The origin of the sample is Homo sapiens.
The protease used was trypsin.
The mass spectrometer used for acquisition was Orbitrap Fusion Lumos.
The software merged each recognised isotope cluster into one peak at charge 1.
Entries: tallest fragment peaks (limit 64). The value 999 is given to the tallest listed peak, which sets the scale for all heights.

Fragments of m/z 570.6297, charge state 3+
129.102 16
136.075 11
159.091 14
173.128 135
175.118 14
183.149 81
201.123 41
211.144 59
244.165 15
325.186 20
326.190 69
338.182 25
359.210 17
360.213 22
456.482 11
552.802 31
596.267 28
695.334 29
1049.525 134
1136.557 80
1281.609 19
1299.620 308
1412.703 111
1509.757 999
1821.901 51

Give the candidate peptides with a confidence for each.
SLPIYSPEKVEEYR
Conf.: 0.99
Not ruled out: -

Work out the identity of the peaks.
* 175.118 = y1
* 338.182 = y2
* 596.267 = y4
* 695.334 = y5
* 1049.525 = y8
* 1136.557 = y9
* 1299.620 = y10
* 1412.703 = y11
* 1509.757 = y12
* 201.123 = b2
* 1281.609 = y10-H2O
* 173.128 = a2
* 183.149 = int. LP-CO
* 211.144 = int. LP
* 136.075 = imm Y

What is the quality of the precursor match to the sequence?
m/z calculated: 570.6297. Resulting error: 0.0 ppm.

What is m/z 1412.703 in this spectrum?
The peak at m/z 1412.703 is assigned to y11, which represents the last 11 residues (IYSPEKVEEYR), charge 1+.

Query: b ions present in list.
b2.